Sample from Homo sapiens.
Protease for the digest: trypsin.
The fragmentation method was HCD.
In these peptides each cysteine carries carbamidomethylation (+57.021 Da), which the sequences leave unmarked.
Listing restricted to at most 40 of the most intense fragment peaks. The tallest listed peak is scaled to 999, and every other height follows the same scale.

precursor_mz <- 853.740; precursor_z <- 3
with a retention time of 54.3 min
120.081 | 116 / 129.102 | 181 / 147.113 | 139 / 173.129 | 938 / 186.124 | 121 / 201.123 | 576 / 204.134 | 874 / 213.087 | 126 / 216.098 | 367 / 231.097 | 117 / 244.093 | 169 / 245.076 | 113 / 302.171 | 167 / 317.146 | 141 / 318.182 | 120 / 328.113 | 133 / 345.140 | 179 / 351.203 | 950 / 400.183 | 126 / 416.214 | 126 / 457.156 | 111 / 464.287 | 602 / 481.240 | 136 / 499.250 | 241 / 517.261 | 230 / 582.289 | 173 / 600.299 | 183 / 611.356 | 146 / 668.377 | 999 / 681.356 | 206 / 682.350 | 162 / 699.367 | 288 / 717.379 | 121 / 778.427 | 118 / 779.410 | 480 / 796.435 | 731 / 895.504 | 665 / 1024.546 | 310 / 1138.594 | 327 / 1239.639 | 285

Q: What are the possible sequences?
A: TVTNTTVEDETETNEVQGFLFGK
Estimated probability: 99%
Could also be: n/a

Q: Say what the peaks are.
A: 120.081 Imm-F; 129.102 y1-H2O; 147.113 y1; 173.129 a2; 186.124 y2-H2O; 201.123 b2; 204.134 y2; 213.087 int ET-H2O; 216.098 int TN; 231.097 int ET; 244.093 int NE; 245.076 int ED; 302.171 b3; 317.146 int TNT; 318.182 int GFL; 345.140 int ETN; 351.203 y3; 416.214 b4; 464.287 y4; 499.250 b5-H2O; 517.261 b5; 600.299 b6-H2O; 611.356 y5; 668.377 y6; 699.367 b7-H2O; 717.379 b7; 779.410 y7-NH3; 796.435 y7; 895.504 y8; 1024.546 y9; 1138.594 y10; 1239.639 y11

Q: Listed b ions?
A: b2, b3, b4, b5 and b7.

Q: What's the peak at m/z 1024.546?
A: m/z 1024.546 is labelled y9, which refers to the last 9 residues (EVQGFLFGK), charge 1+.